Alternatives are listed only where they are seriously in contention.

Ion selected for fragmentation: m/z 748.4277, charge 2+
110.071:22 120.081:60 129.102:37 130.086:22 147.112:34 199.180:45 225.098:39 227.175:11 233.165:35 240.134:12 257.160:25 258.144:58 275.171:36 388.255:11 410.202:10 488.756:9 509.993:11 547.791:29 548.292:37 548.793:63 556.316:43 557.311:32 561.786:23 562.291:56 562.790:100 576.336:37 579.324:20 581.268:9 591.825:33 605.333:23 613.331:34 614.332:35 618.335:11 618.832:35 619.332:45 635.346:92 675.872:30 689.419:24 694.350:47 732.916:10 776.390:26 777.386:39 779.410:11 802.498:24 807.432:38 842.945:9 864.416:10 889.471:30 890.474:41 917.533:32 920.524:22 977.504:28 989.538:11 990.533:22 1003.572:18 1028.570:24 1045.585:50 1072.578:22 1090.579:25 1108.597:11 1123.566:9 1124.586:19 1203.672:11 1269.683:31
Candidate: LISHQDILSTIQK (99%)
Chemical formula: C66H114N18O21
Monoisotopic mass: 1494.8406 Da
Error: +0.2 ppm
Cleavages seen: 10 of 12
Taxon: Homo sapiens
Precursor neutral mass: 1494.841 Da
Order taken from the database: S9-T10
Interpreted peaks: Imm-H at 110.07 | y1-H2O+ at 129.10 | y1-NH3+ at 130.09 | y1+ at 147.11 | a2+ at 199.18 | internal-SH at 225.10 | b2+ at 227.18 | y2-H2O+ at 257.16 | y2-NH3+ at 258.14 | y2+ at 275.17 | y3+ at 388.26 | b5-NH3+ at 562.29 | y5+ at 576.34 | b5+ at 579.32 | y10++ at 591.83 | y11++ at 635.35 | y6+ at 689.42 | b6+ at 694.35 | y7+ at 802.50 | b7+ at 807.43 | y8+ at 917.53 | b8+ at 920.52 | b9-H2O+ at 989.54 | b9-NH3+ at 990.53 | y9-NH3+ at 1028.57 | y9+ at 1045.59 | b10-H2O+ at 1090.58 | b10+ at 1108.60 | b11-H2O+ at 1203.67 | y11+ at 1269.68

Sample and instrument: In terms of species, the sample is from Homo sapiens. Fragmentation was done with HCD.